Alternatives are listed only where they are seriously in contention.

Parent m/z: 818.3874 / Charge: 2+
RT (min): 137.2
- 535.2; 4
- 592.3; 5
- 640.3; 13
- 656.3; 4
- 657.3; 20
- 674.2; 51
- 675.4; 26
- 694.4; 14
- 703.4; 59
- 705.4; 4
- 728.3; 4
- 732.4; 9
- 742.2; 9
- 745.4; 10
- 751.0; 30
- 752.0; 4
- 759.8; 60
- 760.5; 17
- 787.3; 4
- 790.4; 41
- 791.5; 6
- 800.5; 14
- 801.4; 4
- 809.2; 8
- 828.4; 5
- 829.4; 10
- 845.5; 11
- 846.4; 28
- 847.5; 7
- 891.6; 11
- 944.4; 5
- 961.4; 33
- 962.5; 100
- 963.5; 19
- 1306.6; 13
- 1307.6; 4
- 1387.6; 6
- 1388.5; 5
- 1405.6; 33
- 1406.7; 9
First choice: not identified

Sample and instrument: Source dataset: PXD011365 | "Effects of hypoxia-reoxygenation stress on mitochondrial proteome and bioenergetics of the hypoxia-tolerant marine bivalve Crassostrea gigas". Sampled organism(s): Magallana gigas. Experimental condition: material: gill mitochondria; extract: phosphoprotein-enriched mitochondrial proteins. Protein cleavage by trypsin. Precursor fragmentation: CID. Fragment tolerance: 0.5 m/z.